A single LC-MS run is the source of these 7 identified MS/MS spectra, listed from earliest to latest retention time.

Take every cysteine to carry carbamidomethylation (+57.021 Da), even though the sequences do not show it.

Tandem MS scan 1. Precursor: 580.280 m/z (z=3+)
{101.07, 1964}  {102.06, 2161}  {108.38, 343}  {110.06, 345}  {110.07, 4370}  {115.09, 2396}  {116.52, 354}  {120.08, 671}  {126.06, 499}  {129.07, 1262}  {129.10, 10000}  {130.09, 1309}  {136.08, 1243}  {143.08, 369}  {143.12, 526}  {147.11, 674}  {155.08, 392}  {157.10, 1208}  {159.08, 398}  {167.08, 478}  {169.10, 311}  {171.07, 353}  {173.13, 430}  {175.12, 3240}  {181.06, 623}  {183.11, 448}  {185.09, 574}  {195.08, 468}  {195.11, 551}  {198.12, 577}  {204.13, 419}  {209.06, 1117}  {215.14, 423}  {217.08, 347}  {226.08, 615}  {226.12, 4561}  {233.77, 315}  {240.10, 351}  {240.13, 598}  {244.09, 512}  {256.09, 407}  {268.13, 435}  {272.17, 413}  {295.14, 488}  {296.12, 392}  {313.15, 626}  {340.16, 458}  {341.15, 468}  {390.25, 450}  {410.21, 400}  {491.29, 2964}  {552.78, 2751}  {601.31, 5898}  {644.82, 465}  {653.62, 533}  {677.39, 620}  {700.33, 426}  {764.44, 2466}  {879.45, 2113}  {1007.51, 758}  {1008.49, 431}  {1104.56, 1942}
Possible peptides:
1. [Gln->pyro-Glu]-QNPQSPPQDSSVTSKR (0.90)
Modifications: cyclisation to pyroglutamate on the N-terminus
Matched intensity: 40%
From protein: Protein deacetylase HDAC6 (HDAC6, Q9UBN7)
Order not fixed by the main ion series: Q1-N2, P3-Q4, S11-V12, S14-K15
Fragment ions:
{101.07, 1964} [immonium Q]  {102.06, 2161} [?]  {108.38, 343} [?]  {110.06, 345} [?]  {110.07, 4370} [?]  {115.09, 2396} [?]  {116.52, 354} [?]  {120.08, 671} [?]  {126.06, 499} [?]  {129.07, 1262} [?]  {129.10, 10000} [?]  {130.09, 1309} [?]  {136.08, 1243} [?]  {143.08, 369} [?]  {143.12, 526} [?]  {147.11, 674} [?]  {155.08, 392} [?]  {157.10, 1208} [?]  {159.08, 398} [?]  {167.08, 478} [?]  {169.10, 311} [?]  {171.07, 353} [?]  {173.13, 430} [?]  {175.12, 3240} [y1]  {181.06, 623} [?]  {183.11, 448} [?]  {185.09, 574} [?]  {195.08, 468} [?]  {195.11, 551} [?]  {198.12, 577} [?]  {204.13, 419} [?]  {209.06, 1117} [b2-NH3]  {215.14, 423} [?]  {217.08, 347} [?]  {226.08, 615} [b2]  {226.12, 4561} [?]  {233.77, 315} [?]  {240.10, 351} [?]  {240.13, 598} [?]  {244.09, 512} [?]  {256.09, 407} [?]  {268.13, 435} [?]  {272.17, 413} [?]  {295.14, 488} [a3]  {296.12, 392} [?]  {313.15, 626} [internal PQS]  {340.16, 458} [internal NPQ]  {341.15, 468} [internal PQD]  {390.25, 450} [y3]  {410.21, 400} [internal PQSP]  {491.29, 2964} [y4]  {552.78, 2751} [y10++]  {601.31, 5898} [y11++]  {644.82, 465} [y12++]  {653.62, 533} [?]  {677.39, 620} [y6]  {700.33, 426} [?]  {764.44, 2466} [y7]  {879.45, 2113} [y8]  {1007.51, 758} [y9]  {1008.49, 431} [?]  {1104.56, 1942} [y10]

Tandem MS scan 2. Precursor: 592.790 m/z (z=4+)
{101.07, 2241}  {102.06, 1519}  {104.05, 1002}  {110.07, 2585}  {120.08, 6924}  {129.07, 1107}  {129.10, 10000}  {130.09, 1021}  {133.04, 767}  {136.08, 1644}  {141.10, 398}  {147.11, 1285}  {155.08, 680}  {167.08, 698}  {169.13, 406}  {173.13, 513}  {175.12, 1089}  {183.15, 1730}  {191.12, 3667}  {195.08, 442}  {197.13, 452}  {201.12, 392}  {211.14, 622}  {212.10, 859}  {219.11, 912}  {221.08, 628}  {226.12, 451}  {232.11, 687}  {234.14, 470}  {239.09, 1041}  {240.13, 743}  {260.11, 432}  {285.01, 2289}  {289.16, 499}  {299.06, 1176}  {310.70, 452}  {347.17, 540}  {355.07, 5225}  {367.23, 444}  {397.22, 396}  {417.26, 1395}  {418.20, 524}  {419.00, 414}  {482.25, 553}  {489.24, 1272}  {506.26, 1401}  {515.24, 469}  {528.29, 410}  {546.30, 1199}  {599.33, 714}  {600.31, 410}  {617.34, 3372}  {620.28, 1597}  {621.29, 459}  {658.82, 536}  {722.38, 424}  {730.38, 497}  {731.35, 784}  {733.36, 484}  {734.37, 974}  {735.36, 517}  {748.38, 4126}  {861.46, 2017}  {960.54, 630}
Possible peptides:
1. AFQYHSKEQQCVIMAENRK with an M+1 precursor (0.90)
Modifications: only the fixed ones
Matched intensity: 59%
Order not fixed by the main ion series: A1-F2, Y4-C11, N17-R18
Fragment ions:
{101.07, 2241} [immonium Q]  {102.06, 1519} [immonium E]  {104.05, 1002} [immonium M]  {110.07, 2585} [immonium H]  {120.08, 6924} [immonium F]  {129.07, 1107} [?]  {129.10, 10000} [y1-H2O]  {130.09, 1021} [y1-NH3]  {133.04, 767} [immonium C(cam)]  {136.08, 1644} [immonium Y]  {141.10, 398} [?]  {147.11, 1285} [y1]  {155.08, 680} [?]  {167.08, 698} [?]  {169.13, 406} [?]  {173.13, 513} [?]  {175.12, 1089} [?]  {183.15, 1730} [?]  {191.12, 3667} [a2]  {195.08, 442} [?]  {197.13, 452} [?]  {201.12, 392} [?]  {211.14, 622} [?]  {212.10, 859} [?]  {219.11, 912} [b2]  {221.08, 628} [?]  {226.12, 451} [?]  {232.11, 687} [internal CV-CO]  {234.14, 470} [?]  {239.09, 1041} [?]  {240.13, 743} [?]  {260.11, 432} [internal CV]  {285.01, 2289} [?]  {289.16, 499} [?]  {299.06, 1176} [?]  {310.70, 452} [?]  {347.17, 540} [b3]  {355.07, 5225} [?]  {367.23, 444} [?]  {397.22, 396} [?]  {417.26, 1395} [y3]  {418.20, 524} [?]  {419.00, 414} [?]  {482.25, 553} [?]  {489.24, 1272} [?]  {506.26, 1401} [?]  {515.24, 469} [?]  {528.29, 410} [y4-H2O]  {546.30, 1199} [y4]  {599.33, 714} [?]  {600.31, 410} [y5-NH3]  {617.34, 3372} [y5]  {620.28, 1597} [?]  {621.29, 459} [?]  {658.82, 536} [?]  {722.38, 424} [?]  {730.38, 497} [?]  {731.35, 784} [y6-NH3]  {733.36, 484} [?]  {734.37, 974} [?]  {735.36, 517} [?]  {748.38, 4126} [y6]  {861.46, 2017} [y7]  {960.54, 630} [y8]

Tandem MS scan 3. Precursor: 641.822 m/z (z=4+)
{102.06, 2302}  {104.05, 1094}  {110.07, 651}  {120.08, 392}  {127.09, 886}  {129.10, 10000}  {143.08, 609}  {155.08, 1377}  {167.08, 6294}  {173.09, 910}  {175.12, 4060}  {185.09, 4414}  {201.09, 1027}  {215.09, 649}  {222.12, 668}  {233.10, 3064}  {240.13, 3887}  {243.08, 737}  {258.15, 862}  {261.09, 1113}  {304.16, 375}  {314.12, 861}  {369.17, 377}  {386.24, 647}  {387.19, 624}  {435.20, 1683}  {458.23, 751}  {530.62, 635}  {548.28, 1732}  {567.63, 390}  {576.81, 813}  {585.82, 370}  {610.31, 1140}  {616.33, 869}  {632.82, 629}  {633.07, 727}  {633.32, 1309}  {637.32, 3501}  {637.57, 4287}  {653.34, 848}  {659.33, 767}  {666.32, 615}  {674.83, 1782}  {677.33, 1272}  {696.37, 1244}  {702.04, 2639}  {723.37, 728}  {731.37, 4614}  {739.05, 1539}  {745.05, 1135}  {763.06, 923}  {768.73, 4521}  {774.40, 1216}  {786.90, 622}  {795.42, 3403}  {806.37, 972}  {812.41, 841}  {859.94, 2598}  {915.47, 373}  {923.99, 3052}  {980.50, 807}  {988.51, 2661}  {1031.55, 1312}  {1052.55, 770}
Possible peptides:
1. EMAEKEKEKIEREKEELMER (0.99)
Modifications: none
Matched intensity: 63%
From protein: Moesin (MSN, P26038)
Order not fixed by the main ion series: R12-K14
Fragment ions:
{102.06, 2302} [a1]  {104.05, 1094} [immonium M]  {110.07, 651} [?]  {120.08, 392} [?]  {127.09, 886} [?]  {129.10, 10000} [?]  {143.08, 609} [?]  {155.08, 1377} [?]  {167.08, 6294} [?]  {173.09, 910} [internal AE-CO]  {175.12, 4060} [y1]  {185.09, 4414} [?]  {201.09, 1027} [internal AE]  {215.09, 649} [?]  {222.12, 668} [?]  {233.10, 3064} [a2]  {240.13, 3887} [internal EK-H2O]  {243.08, 737} [b2-H2O]  {258.15, 862} [internal EK]  {261.09, 1113} [b2]  {304.16, 375} [y2]  {314.12, 861} [b3-H2O]  {369.17, 377} [internal EKE-H2O]  {386.24, 647} [internal KEK]  {387.19, 624} [internal EKE]  {435.20, 1683} [y3]  {458.23, 751} [internal AEKE]  {530.62, 635} [y12+++]  {548.28, 1732} [y4]  {567.63, 390} [?]  {576.81, 813} [?]  {585.82, 370} [?]  {610.31, 1140} [y9++]  {616.33, 869} [y14+++]  {632.82, 629} [?]  {633.07, 727} [?]  {633.32, 1309} [?]  {637.32, 3501} [precursor-H2O++++]  {637.57, 4287} [precursor-NH3++++]  {653.34, 848} [?]  {659.33, 767} [?]  {666.32, 615} [y10-NH3++]  {674.83, 1782} [y10++]  {677.33, 1272} [y5]  {696.37, 1244} [?]  {702.04, 2639} [y16+++]  {723.37, 728} [?]  {731.37, 4614} [y11++]  {739.05, 1539} [?]  {745.05, 1135} [y17+++]  {763.06, 923} [?]  {768.73, 4521} [y18+++]  {774.40, 1216} [?]  {786.90, 622} [y12-NH3++]  {795.42, 3403} [y12++]  {806.37, 972} [y6]  {812.41, 841} [y19+++]  {859.94, 2598} [y13++]  {915.47, 373} [y14-NH3++]  {923.99, 3052} [y14++]  {980.50, 807} [?]  {988.51, 2661} [y15++]  {1031.55, 1312} [?]  {1052.55, 770} [?]

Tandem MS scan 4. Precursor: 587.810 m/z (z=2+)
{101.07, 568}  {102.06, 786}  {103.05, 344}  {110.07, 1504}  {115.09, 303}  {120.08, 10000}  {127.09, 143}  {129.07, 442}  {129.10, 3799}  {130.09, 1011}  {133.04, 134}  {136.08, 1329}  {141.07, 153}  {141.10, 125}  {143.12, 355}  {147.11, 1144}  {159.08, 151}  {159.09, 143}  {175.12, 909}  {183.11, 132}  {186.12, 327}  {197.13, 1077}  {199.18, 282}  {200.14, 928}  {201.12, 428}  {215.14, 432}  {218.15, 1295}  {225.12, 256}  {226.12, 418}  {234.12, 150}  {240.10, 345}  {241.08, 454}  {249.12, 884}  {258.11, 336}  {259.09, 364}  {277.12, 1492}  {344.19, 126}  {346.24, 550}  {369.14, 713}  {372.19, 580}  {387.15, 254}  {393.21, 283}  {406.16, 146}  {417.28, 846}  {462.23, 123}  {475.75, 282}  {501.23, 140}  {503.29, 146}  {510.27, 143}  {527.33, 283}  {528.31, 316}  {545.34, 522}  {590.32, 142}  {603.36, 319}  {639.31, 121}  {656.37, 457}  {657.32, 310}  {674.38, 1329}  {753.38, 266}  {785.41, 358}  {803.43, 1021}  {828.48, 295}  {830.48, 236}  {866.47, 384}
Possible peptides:
1. [Gln->pyro-Glu]-QLFEEQAKAK (0.99)
Modifications: cyclisation to pyroglutamate on the N-terminus
Matched intensity: 76%
From protein: Lysine--tRNA ligase (KARS1, Q15046)
Order not fixed by the main ion series: Q1-L2
Fragment ions:
{101.07, 568} [immonium Q]  {102.06, 786} [immonium E]  {103.05, 344} [?]  {110.07, 1504} [?]  {115.09, 303} [?]  {120.08, 10000} [immonium F]  {127.09, 143} [?]  {129.07, 442} [?]  {129.10, 3799} [y1-H2O]  {130.09, 1011} [y1-NH3]  {133.04, 134} [?]  {136.08, 1329} [?]  {141.07, 153} [?]  {141.10, 125} [?]  {143.12, 355} [?]  {147.11, 1144} [y1]  {159.08, 151} [?]  {159.09, 143} [?]  {175.12, 909} [?]  {183.11, 132} [?]  {186.12, 327} [?]  {197.13, 1077} [a2]  {199.18, 282} [?]  {200.14, 928} [y2-H2O]  {201.12, 428} [y2-NH3]  {215.14, 432} [?]  {218.15, 1295} [y2]  {225.12, 256} [b2]  {226.12, 418} [?]  {234.12, 150} [?]  {240.10, 345} [internal EQ-H2O]  {241.08, 454} [internal EE-H2O]  {249.12, 884} [internal FE-CO]  {258.11, 336} [internal EQ]  {259.09, 364} [internal EE]  {277.12, 1492} [internal FE]  {344.19, 126} [a3]  {346.24, 550} [y3]  {369.14, 713} [internal EEQ-H2O]  {372.19, 580} [b3]  {387.15, 254} [internal EEQ]  {393.21, 283} [y7-H2O++]  {406.16, 146} [internal FEE]  {417.28, 846} [y4]  {462.23, 123} [?]  {475.75, 282} [y8++]  {501.23, 140} [b4]  {503.29, 146} [?]  {510.27, 143} [?]  {527.33, 283} [?]  {528.31, 316} [y5-NH3]  {545.34, 522} [y5]  {590.32, 142} [?]  {603.36, 319} [?]  {639.31, 121} [?]  {656.37, 457} [y6-H2O]  {657.32, 310} [?]  {674.38, 1329} [y6]  {753.38, 266} [?]  {785.41, 358} [y7-H2O]  {803.43, 1021} [y7]  {828.48, 295} [?]  {830.48, 236} [?]  {866.47, 384} [?]

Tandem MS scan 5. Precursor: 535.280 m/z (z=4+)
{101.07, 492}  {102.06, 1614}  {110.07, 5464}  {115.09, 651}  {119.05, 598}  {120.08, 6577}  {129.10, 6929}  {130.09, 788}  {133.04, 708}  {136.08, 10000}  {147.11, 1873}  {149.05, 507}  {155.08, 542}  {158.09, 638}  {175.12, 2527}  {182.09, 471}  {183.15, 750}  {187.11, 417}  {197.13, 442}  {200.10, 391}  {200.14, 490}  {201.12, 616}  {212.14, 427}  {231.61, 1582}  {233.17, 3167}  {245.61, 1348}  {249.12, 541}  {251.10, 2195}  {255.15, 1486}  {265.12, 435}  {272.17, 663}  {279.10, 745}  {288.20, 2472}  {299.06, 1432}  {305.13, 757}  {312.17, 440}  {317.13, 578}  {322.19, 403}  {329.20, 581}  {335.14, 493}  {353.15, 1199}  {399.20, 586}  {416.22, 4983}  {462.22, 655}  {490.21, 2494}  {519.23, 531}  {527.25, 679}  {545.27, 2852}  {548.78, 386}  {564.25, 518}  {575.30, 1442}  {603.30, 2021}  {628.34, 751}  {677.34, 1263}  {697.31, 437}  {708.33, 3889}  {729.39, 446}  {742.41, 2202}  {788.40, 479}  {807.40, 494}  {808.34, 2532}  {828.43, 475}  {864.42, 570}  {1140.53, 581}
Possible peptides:
1. HSQHLPAKVEFGVYESGPR (0.90)
Modifications: none
Matched intensity: 59%
From protein: Phosphoinositide 3-kinase adapter protein 1 (PIK3AP1, Q6ZUJ8)
Order not fixed by the main ion series: H1-Q3, P6-V9, E10-F11
Fragment ions:
{101.07, 492} [immonium Q]  {102.06, 1614} [immonium E]  {110.07, 5464} [immonium H]  {115.09, 651} [?]  {119.05, 598} [?]  {120.08, 6577} [immonium F]  {129.10, 6929} [?]  {130.09, 788} [?]  {133.04, 708} [?]  {136.08, 10000} [immonium Y]  {147.11, 1873} [?]  {149.05, 507} [?]  {155.08, 542} [internal GP]  {158.09, 638} [y1-NH3]  {175.12, 2527} [y1]  {182.09, 471} [?]  {183.15, 750} [?]  {187.11, 417} [?]  {197.13, 442} [?]  {200.10, 391} [y4-NH3++]  {200.14, 490} [internal AK]  {201.12, 616} [?]  {212.14, 427} [?]  {231.61, 1582} [?]  {233.17, 3167} [?]  {245.61, 1348} [b4++]  {249.12, 541} [?]  {251.10, 2195} [?]  {255.15, 1486} [y2-NH3]  {265.12, 435} [?]  {272.17, 663} [y2]  {279.10, 745} [?]  {288.20, 2472} [?]  {299.06, 1432} [?]  {305.13, 757} [?]  {312.17, 440} [y3-NH3]  {317.13, 578} [?]  {322.19, 403} [?]  {329.20, 581} [y3]  {335.14, 493} [b3-H2O]  {353.15, 1199} [b3]  {399.20, 586} [y4-NH3]  {416.22, 4983} [y4]  {462.22, 655} [a4]  {490.21, 2494} [b4]  {519.23, 531} [?]  {527.25, 679} [y5-H2O]  {545.27, 2852} [y5]  {548.78, 386} [?]  {564.25, 518} [?]  {575.30, 1442} [a5]  {603.30, 2021} [b5]  {628.34, 751} [?]  {677.34, 1263} [?]  {697.31, 437} [?]  {708.33, 3889} [y6]  {729.39, 446} [?]  {742.41, 2202} [?]  {788.40, 479} [b14-H2O++]  {807.40, 494} [y7]  {808.34, 2532} [?]  {828.43, 475} [?]  {864.42, 570} [y8]  {1140.53, 581} [y10]

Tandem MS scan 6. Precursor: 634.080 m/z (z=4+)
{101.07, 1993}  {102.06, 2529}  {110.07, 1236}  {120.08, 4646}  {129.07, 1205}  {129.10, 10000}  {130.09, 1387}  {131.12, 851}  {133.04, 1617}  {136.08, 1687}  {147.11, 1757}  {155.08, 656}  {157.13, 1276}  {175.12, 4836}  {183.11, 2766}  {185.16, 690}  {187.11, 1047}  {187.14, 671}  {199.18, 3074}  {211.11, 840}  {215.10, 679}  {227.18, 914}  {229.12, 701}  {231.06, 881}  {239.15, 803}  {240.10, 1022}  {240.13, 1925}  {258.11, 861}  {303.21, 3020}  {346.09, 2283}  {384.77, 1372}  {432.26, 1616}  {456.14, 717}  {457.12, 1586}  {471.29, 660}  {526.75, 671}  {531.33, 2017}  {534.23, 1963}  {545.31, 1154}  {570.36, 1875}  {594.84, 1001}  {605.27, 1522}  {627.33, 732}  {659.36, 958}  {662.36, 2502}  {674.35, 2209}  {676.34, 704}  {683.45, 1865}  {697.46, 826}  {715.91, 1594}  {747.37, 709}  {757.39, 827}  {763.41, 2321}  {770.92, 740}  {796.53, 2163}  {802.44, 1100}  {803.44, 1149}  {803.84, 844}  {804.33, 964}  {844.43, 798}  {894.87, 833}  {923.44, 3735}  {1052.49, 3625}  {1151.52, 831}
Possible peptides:
1. ILKKDVVIQDDDVECTMVEKR (0.99)
Modifications: only the fixed ones
Matched intensity: 38%
Order not fixed by the main ion series: K3-V6, I8-V13, V18-E19
Fragment ions:
{101.07, 1993} [immonium Q]  {102.06, 2529} [immonium E]  {110.07, 1236} [?]  {120.08, 4646} [?]  {129.07, 1205} [?]  {129.10, 10000} [?]  {130.09, 1387} [?]  {131.12, 851} [?]  {133.04, 1617} [immonium C(cam)]  {136.08, 1687} [?]  {147.11, 1757} [?]  {155.08, 656} [?]  {157.13, 1276} [?]  {175.12, 4836} [y1]  {183.11, 2766} [?]  {185.16, 690} [?]  {187.11, 1047} [?]  {187.14, 671} [?]  {199.18, 3074} [a2]  {211.11, 840} [?]  {215.10, 679} [?]  {227.18, 914} [b2]  {229.12, 701} [?]  {231.06, 881} [?]  {239.15, 803} [?]  {240.10, 1022} [?]  {240.13, 1925} [?]  {258.11, 861} [?]  {303.21, 3020} [y2]  {346.09, 2283} [internal DDD]  {384.77, 1372} [?]  {432.26, 1616} [?]  {456.14, 717} [?]  {457.12, 1586} [?]  {471.29, 660} [internal KKDV]  {526.75, 671} [y8++]  {531.33, 2017} [y4]  {534.23, 1963} [?]  {545.31, 1154} [?]  {570.36, 1875} [?]  {594.84, 1001} [?]  {605.27, 1522} [?]  {627.33, 732} [?]  {659.36, 958} [?]  {662.36, 2502} [y5]  {674.35, 2209} [?]  {676.34, 704} [?]  {683.45, 1865} [?]  {697.46, 826} [b6]  {715.91, 1594} [?]  {747.37, 709} [?]  {757.39, 827} [?]  {763.41, 2321} [y6]  {770.92, 740} [?]  {796.53, 2163} [b7]  {802.44, 1100} [?]  {803.44, 1149} [?]  {803.84, 844} [y13-H2O++]  {804.33, 964} [y13-NH3++]  {844.43, 798} [?]  {894.87, 833} [?]  {923.44, 3735} [y7]  {1052.49, 3625} [y8]  {1151.52, 831} [?]

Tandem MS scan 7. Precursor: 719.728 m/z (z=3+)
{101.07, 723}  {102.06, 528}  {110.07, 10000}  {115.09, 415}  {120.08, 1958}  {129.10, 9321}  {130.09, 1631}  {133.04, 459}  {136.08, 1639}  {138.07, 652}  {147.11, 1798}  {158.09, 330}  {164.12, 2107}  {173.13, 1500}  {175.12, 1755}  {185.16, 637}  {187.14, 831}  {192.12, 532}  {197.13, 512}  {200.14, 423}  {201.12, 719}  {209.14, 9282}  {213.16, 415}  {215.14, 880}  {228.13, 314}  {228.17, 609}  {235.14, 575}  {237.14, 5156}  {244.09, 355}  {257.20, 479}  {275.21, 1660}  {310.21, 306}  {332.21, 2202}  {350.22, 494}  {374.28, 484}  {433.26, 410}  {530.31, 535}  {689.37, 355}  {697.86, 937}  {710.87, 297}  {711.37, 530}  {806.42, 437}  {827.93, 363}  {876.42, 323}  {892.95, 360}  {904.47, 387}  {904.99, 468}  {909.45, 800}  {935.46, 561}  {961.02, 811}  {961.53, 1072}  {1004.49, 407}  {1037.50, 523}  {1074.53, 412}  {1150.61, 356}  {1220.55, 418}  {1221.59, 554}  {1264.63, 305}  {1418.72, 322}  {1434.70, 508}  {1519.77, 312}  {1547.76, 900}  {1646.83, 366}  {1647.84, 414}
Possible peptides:
1. HVLTLTDQVTRFNEEVKK (0.90)
Modifications: none
Matched intensity: 74%
From protein: Integrin beta-3 (ITGB3, P05106)
Order not fixed by the main ion series: H1-V2, T4-D7, Q8-E14
Fragment ions:
{101.07, 723} [immonium Q]  {102.06, 528} [immonium E]  {110.07, 10000} [immonium H]  {115.09, 415} [?]  {120.08, 1958} [immonium F]  {129.10, 9321} [y1-H2O]  {130.09, 1631} [y1-NH3]  {133.04, 459} [?]  {136.08, 1639} [?]  {138.07, 652} [?]  {147.11, 1798} [y1]  {158.09, 330} [?]  {164.12, 2107} [?]  {173.13, 1500} [internal VT-CO]  {175.12, 1755} [?]  {185.16, 637} [internal VL-CO]  {187.14, 831} [internal LT-CO]  {192.12, 532} [?]  {197.13, 512} [internal LT-H2O]  {200.14, 423} [internal QV-CO]  {201.12, 719} [internal VT]  {209.14, 9282} [a2]  {213.16, 415} [internal VL]  {215.14, 880} [internal LT]  {228.13, 314} [internal QV]  {228.17, 609} [internal VK]  {235.14, 575} [?]  {237.14, 5156} [b2]  {244.09, 355} [internal DQ]  {257.20, 479} [y2-H2O]  {275.21, 1660} [y2]  {310.21, 306} [?]  {332.21, 2202} [b3-H2O]  {350.22, 494} [b3]  {374.28, 484} [y3]  {433.26, 410} [b4-H2O]  {530.31, 535} [?]  {689.37, 355} [y11++]  {697.86, 937} [?]  {710.87, 297} [?]  {711.37, 530} [?]  {806.42, 437} [?]  {827.93, 363} [b14++]  {876.42, 323} [?]  {892.95, 360} [?]  {904.47, 387} [y15++]  {904.99, 468} [?]  {909.45, 800} [?]  {935.46, 561} [?]  {961.02, 811} [y16++]  {961.53, 1072} [y16++ iso1]  {1004.49, 407} [?]  {1037.50, 523} [?]  {1074.53, 412} [?]  {1150.61, 356} [?]  {1220.55, 418} [?]  {1221.59, 554} [?]  {1264.63, 305} [?]  {1418.72, 322} [?]  {1434.70, 508} [?]  {1519.77, 312} [?]  {1547.76, 900} [?]  {1646.83, 366} [?]  {1647.84, 414} [?]

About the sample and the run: The biological source of the sample is Homo sapiens. Conditions of this sample: material: peripheral blood mononuclear cells; treatment: untreated control; extract: cytoplasmic proteins; method: LC-MS/MS, Q Exactive. Digestion of the proteins employed trypsin. Ions fragmented via HCD.